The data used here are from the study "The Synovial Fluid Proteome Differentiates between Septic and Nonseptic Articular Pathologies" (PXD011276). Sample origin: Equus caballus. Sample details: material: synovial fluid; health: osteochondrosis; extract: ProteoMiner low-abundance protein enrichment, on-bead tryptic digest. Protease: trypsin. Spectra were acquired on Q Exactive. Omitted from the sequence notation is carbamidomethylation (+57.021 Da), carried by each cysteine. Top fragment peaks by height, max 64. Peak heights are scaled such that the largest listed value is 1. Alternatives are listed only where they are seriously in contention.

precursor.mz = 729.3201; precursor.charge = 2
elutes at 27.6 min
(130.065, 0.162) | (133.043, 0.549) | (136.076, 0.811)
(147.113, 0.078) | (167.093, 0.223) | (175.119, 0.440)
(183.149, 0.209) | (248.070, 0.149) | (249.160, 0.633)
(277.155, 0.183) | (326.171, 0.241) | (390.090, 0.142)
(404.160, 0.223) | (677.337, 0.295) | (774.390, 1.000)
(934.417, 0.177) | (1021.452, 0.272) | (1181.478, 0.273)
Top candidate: YICSCPPGYQGR
Certainty: 0.99
Other possibilities: nothing close
Formula: C62H92N18O19S2 | Monoisotopic mass: 1456.6228 Da | Precursor error: +2.0 ppm | Explained intensity: 79% | Bond coverage: 6 of 11 | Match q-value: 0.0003 | Measured neutral mass: 1456.626 Da
Assigned peaks: 774.390 = y7+, 136.076 = Imm-Y, 249.160 = a2+, 133.043 = Imm-C(cam), 175.119 = y1+, 677.337 = y6+, 1181.478 = y10+, 1021.452 = y9+, 277.155 = b2+, 934.417 = y8+, 248.070 = internal-CS